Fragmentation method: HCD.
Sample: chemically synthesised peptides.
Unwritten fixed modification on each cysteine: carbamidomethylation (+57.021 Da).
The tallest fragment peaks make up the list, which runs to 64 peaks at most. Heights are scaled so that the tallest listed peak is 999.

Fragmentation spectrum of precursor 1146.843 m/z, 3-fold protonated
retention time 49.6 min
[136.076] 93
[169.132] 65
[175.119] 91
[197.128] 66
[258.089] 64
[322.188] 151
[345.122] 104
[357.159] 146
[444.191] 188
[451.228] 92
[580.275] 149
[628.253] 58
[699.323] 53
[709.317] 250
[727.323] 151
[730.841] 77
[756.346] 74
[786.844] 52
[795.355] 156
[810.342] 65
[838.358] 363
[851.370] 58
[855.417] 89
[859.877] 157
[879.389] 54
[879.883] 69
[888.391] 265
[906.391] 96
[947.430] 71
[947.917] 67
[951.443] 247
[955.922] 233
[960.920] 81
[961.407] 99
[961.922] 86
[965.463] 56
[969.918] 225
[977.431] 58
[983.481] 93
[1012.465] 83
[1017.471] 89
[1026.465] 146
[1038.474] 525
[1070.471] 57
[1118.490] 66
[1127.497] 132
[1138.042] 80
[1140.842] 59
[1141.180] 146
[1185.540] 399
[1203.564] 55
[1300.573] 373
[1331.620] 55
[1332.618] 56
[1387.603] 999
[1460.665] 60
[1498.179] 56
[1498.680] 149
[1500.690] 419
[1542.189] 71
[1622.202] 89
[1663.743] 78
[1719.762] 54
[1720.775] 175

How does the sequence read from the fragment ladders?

The 3+ precursor at m/z 1146.843 corresponds to a neutral mass of 3437.507 Da.

y ions read from the C-terminal end; the starting point is water plus a proton (19.018):
y1 175.119: +156.101 = R
y2 322.188: +147.069 = F
y3 451.228: +129.040 = E
y4 580.275: +129.047 = E
y5 709.317: +129.042 = E
y6 838.358: +129.041 = E
y7 951.443: +113.085 = L/I
y8 1038.474: +87.031 = S
y9 1185.540: +147.066 = F
y10 1300.573: +115.033 = D
y11 1387.603: +87.030 = S
y12 1500.690: +113.087 = L/I
y13 1663.743: +163.053 = Y
y14 1720.775: +57.032 = G
Remaining mass between the last y ion and MH+: 1717.74 = a gap, not read here

b ladder, read from the N-terminal end, beginning with a proton (1.007):
b2 197.128: +196.121 = perhaps P + V (order unknown)
b3 357.159: +160.031 = C(+57.02)
b4 444.191: +87.032 = S
b6 727.323: +283.132 = perhaps P + W (order unknown)
b7 855.417: +128.094 = K
b8 983.481: +128.064 = Q
b10 1203.564: +220.083 = perhaps G + Y (order unknown)
b11 1331.620: +128.056 = Q
b12 1460.665: +129.045 = E

Joining the ladders at b 1460.665 and y 1720.775: 258.08 = possibly E + E

These steps get as far as [gap 196.121]CS[gap 283.132]KQ[gap 220.083]QE[gap 258.08]GYLSDFSLEEEEFR, leaving the gaps open. Each L may be isoleucine.

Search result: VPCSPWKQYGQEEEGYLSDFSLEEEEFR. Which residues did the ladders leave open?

VP accounts for the 196.121 gap (calc. 196.121).
PW accounts for the 283.132 gap (calc. 283.132).
YG accounts for the 220.083 gap (calc. 220.085).
EE accounts for the 258.08 gap (calc. 258.085).
The peptide's calculated mass is 3437.503 Da.

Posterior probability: 99%
Fragment assignments:
m/z 175.119: y1+
m/z 322.188: y2+
m/z 451.228: y3+
m/z 580.275: y4+
m/z 709.317: y5+
m/z 838.358: y6+
m/z 951.443: y7+
m/z 1038.474: y8+
m/z 1185.540: y9+
m/z 1300.573: y10+
m/z 1387.603: y11+
m/z 1500.690: y12+
m/z 1663.743: y13+
m/z 1720.775: y14+
m/z 1118.490: y18++
m/z 1498.179: y24++
m/z 197.128: b2+
m/z 357.159: b3+
m/z 444.191: b4+
m/z 727.323: b6+
m/z 855.417: b7+
m/z 983.481: b8+
m/z 1203.564: b10+
m/z 1331.620: b11+
m/z 1460.665: b12+
m/z 730.841: b12++
m/z 795.355: b13++
m/z 859.877: b14++
m/z 888.391: b15++
m/z 969.918: b16++
m/z 1026.465: b17++
m/z 1127.497: b19++
m/z 965.463: b8-H2O+
m/z 786.844: b13-NH3++
m/z 851.370: b14-NH3++
m/z 879.389: b15-H2O++
m/z 879.883: b15-NH3++
m/z 960.920: b16-H2O++
m/z 961.407: b16-NH3++
m/z 1017.471: b17-H2O++
m/z 169.132: a2+
m/z 1140.842: precursor-H2O+++
m/z 1141.180: precursor-NH3+++
m/z 1719.762: precursor++
m/z 258.089: int PC
m/z 345.122: int PCS
m/z 628.253: int PCSPW
m/z 756.346: int PCSPWK
m/z 136.076: Y immonium
m/z 1332.618: b11+ isotope
m/z 1498.680: y24++ isotope